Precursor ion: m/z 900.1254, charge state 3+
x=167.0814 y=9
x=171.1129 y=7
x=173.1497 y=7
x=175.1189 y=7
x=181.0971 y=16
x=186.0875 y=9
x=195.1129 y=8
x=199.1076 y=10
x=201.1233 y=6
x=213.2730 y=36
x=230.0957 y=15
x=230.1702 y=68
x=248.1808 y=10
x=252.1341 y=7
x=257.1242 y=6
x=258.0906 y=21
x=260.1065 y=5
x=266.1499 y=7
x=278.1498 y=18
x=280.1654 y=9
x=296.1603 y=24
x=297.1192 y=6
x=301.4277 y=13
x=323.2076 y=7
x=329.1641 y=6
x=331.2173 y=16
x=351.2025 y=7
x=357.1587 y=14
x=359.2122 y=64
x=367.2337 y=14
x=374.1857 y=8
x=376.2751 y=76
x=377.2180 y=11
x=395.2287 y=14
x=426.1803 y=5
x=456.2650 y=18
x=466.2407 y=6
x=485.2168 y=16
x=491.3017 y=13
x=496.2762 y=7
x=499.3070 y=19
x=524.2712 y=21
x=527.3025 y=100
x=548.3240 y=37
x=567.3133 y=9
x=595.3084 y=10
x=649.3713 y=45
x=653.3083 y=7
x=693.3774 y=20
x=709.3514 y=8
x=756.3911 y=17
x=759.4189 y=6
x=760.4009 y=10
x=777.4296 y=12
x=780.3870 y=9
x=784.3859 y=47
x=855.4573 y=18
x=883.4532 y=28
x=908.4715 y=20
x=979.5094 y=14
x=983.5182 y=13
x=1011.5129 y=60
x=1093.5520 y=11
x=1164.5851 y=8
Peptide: [TMT6plex]-EPAPC[Carbamidomethyl]VQPPTVEANAMQTGDK[TMT6plex] [99%]
Modified residues: a TMT 6/10/11-plex tag on the N-terminus, carbamidomethylation on C5 and a TMT 6/10/11-plex tag on K21; Theoretical neutral mass: 2697.3508 Da; Mass error: +1.3 ppm; Cleavages seen: 15 of 20; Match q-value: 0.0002; Protein: Breast carcinoma-amplified sequence 1 homolog (Bcas1, Q80YN3); Location: 570-590; Precursor neutral mass: 2697.354 Da
Ions assigned:
x=167.0814 y=9 ?
x=171.1129 y=7 int PT-CO
x=173.1497 y=7 ?
x=175.1189 y=7 ?
x=181.0971 y=16 int PT-H2O
x=186.0875 y=9 int AN
x=195.1129 y=8 int PP
x=199.1076 y=10 int PT
x=201.1233 y=6 int TV
x=213.2730 y=36 ?
x=230.0957 y=15 int PC[Carbamidomethyl]-CO
x=230.1702 y=68 intact tag
x=248.1808 y=10 ?
x=252.1341 y=7 ?
x=257.1242 y=6 int ANA
x=258.0906 y=21 int PC[Carbamidomethyl]
x=260.1065 y=5 int C[Carbamidomethyl]V
x=266.1499 y=7 y3-NH3 2+
x=278.1498 y=18 int PPT-H2O
x=280.1654 y=9 ?
x=296.1603 y=24 int PPT
x=297.1192 y=6 ?
x=301.4277 y=13 ?
x=323.2076 y=7 ?
x=329.1641 y=6 ?
x=331.2173 y=16 a1
x=351.2025 y=7 ?
x=357.1587 y=14 int PC[Carbamidomethyl]V
x=359.2122 y=64 b1
x=367.2337 y=14 ?
x=374.1857 y=8 ?
x=376.2751 y=76 y1
x=377.2180 y=11 ?
x=395.2287 y=14 int PPTV
x=426.1803 y=5 int PAPC[Carbamidomethyl]
x=456.2650 y=18 b2
x=466.2407 y=6 ?
x=485.2168 y=16 int PC[Carbamidomethyl]VQ
x=491.3017 y=13 y2
x=496.2762 y=7 ?
x=499.3070 y=19 a3
x=524.2712 y=21 int PPTVE
x=527.3025 y=100 b3
x=548.3240 y=37 y3
x=567.3133 y=9 ?
x=595.3084 y=10 int PPTVEA
x=649.3713 y=45 y4
x=653.3083 y=7 int PAPC[Carbamidomethyl]VQ
x=693.3774 y=20 ?
x=709.3514 y=8 ?
x=756.3911 y=17 a5
x=759.4189 y=6 y5-H2O
x=760.4009 y=10 y5-NH3
x=777.4296 y=12 y5
x=780.3870 y=9 ?
x=784.3859 y=47 b5
x=855.4573 y=18 a6
x=883.4532 y=28 b6
x=908.4715 y=20 y6
x=979.5094 y=14 y7
x=983.5182 y=13 a7
x=1011.5129 y=60 b7
x=1093.5520 y=11 y8
x=1164.5851 y=8 y9

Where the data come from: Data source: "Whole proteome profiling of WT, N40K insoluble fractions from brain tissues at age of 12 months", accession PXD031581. Sample organism: Mus musculus. Sample conditions: run type: fraction series; material: hippocampus; time: 12 months of age; extract: RIPA-insoluble fraction (8 M urea, 2% SDS); tmt mix: wild type and N40K transgenic; fraction: 28. Peptides were produced with trypsin as the protease. The mass spectrometer used was Q Exactive HF, with HCD as the fragmentation method.